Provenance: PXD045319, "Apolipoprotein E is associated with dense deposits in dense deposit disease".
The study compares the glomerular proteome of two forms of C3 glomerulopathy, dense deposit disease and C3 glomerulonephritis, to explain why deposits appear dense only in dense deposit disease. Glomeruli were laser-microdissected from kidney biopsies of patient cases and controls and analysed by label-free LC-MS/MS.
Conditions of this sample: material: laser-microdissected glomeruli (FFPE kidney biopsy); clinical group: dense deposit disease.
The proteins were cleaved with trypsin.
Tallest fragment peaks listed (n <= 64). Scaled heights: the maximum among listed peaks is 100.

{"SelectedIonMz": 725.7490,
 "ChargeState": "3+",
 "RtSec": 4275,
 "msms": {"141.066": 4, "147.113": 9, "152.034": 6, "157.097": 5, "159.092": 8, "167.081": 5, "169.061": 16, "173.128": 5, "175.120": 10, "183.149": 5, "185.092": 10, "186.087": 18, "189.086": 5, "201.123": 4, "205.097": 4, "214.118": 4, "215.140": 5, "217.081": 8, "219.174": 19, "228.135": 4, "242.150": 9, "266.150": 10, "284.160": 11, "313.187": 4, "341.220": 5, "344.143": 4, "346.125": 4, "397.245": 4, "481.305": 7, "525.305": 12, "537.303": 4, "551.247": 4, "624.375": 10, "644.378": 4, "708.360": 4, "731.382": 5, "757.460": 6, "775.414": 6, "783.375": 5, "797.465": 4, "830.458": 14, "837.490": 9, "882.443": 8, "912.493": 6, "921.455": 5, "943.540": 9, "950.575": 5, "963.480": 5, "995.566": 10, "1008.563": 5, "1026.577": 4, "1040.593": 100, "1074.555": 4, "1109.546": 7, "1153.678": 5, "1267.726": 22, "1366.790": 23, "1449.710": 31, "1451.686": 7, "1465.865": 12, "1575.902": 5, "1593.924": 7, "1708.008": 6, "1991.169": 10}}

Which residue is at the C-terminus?
K, that is, lysine.

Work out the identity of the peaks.
1040.593 [y9]; 1366.790 [y12]; 1267.726 [y11]; 186.087 [b2]; 169.061 [b2-NH3]; 830.458 [y7]; 525.305 [int PSVLQ]; 1465.865 [y13]; 284.160 [int PSV]; 624.375 [int PSVLQV]; 266.150 [int PSV-H2O]; 185.092 [int PS]; 943.540 [y8]; 147.113 [y1]; 242.150 [int LQ]; 1593.924 [y14]; 1153.678 [y10]; 167.081 [int PS-H2O]; 341.220 [int VLQ]; 731.382 [y6]; 157.097 [int PS-CO]; 1575.902 [y14-H2O]; 797.465 [y14++]; 214.118 [int VN]; 397.245 [int PSVL]; 228.135 [int QV]; 313.187 [int VVN]

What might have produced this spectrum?
  GQPSVLQVVNLPIVERPVCK (high, 99%)

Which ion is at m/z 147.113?
For m/z 147.113, the assignment is y1: the last residue (K), charge 1+.

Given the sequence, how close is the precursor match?
The calculated m/z equals 725.7488; accordingly, the error equals +0.3 ppm.

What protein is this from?
Prothrombin (F2, P00734), residues 518 to 537.